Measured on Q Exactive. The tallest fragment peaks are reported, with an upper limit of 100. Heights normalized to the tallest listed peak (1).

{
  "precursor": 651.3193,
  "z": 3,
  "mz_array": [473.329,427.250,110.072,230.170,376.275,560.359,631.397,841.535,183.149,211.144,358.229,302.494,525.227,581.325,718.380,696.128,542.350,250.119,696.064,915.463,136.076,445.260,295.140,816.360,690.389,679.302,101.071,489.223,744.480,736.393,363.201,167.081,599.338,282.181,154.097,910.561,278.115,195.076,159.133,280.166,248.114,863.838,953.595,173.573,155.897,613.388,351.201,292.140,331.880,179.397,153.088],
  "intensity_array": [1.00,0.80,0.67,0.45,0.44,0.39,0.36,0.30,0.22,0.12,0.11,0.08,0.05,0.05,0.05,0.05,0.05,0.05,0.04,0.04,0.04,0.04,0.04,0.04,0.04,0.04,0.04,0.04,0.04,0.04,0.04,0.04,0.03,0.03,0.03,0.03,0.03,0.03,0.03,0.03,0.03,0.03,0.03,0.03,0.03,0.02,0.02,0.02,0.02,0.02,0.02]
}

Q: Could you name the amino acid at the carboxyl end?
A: Lysine, i.e. K.

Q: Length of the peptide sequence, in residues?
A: It contains 13 residues.

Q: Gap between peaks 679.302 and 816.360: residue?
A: A gap of 137.058 fits histidine (H), residue mass 137.059.

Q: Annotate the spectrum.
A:
* 101.071 = imm. Q
* 110.072 = imm. H
* 183.149 = internal-PL-CO
* 211.144 = internal-PL
* 230.170 = intact tag
* 282.181 = internal-PLA
* 292.140 = internal-PGH
* 358.229 = b1
* 376.275 = y1
* 427.250 = b2-H3PO4
* 473.329 = y2
* 525.227 = b2
* 542.350 = y3-H2O
* 560.359 = y3
* 581.325 = b4-H3PO4
* 613.388 = y4-H2O
* 631.397 = y4
* 679.302 = b4
* 718.380 = b5-H3PO4
* 744.480 = y5
* 816.360 = b5
* 841.535 = y6
* 910.561 = y7-H3PO4

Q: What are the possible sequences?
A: [+229.1629]-QS[+79.9663]PGHQS[+79.9663]PLASPK[+229.1629]
Confidence: very high, 99%
Next best: none

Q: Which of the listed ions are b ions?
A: b1, b2, b4 and b5.

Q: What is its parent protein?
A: Zinc finger protein 687 (ZNF687, Q8N1G0), residues 265 to 277.

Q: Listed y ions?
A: y1, y2, y3, y4, y5 and y6.